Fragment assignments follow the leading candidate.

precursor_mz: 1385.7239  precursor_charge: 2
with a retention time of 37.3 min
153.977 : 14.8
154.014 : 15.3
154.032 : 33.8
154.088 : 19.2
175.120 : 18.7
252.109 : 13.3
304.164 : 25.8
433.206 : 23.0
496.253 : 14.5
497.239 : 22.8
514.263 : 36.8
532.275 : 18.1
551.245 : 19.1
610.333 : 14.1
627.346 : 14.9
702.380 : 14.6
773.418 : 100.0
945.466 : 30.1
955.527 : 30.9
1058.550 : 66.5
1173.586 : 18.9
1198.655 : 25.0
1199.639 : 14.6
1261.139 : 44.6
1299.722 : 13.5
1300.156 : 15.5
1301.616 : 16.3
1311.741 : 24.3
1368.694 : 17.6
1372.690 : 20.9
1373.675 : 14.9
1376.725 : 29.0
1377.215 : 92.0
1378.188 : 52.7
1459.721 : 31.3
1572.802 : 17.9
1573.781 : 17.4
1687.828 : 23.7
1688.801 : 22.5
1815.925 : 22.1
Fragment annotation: y1+ 175.120, y2+ 304.164, y3+ 433.206, y4+ 532.275, y6+ 702.380, y7+ 773.418, y9+ 945.466, y10+ 1058.550, y11+ 1173.586, y12+ 1301.616, y13+ 1372.690, y14+ 1459.721, y15+ 1572.802, y16+ 1687.828, y17+ 1815.925, b6+ 514.263, b7+ 627.346, b10+ 955.527, b12+ 1198.655, b13+ 1311.741, b6-H2O+ 496.253, b6-NH3+ 497.239, b7-NH3+ 610.333, precursor-H2O++ 1376.725, precursor-NH3++ 1377.215
Top hit: ATGANVITNIKDLSAQDLGDAGLVEER - 99%
Monoisotopic mass: 2769.4145 Da
Precursor error: +6.8 ppm
Intensity explained: 70%
Bond coverage: 17 of 26
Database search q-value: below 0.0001
Source protein: Thermosome subunit (HNP90_000344, A0A7J9PFB7)
Residues: 319-345
Protein's organism: Methanococcus maripaludis
Observed mass: 2769.433 Da
Residues the ladder does not order: A1-V6, T8-I10, G19-D20, G22-L23

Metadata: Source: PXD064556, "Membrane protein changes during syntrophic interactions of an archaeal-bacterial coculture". Species listed for the study: Nitratidesulfovibrio vulgaris str. Hildenborough and Methanococcus maripaludis S2. Experimental condition: material: whole cells; medium: CCMA medium, anaerobic, 37 °C; time: stationary phase. For digestion, trypsin was used. The instrument was Orbitrap Exploris 480, and the fragmentation method was HCD.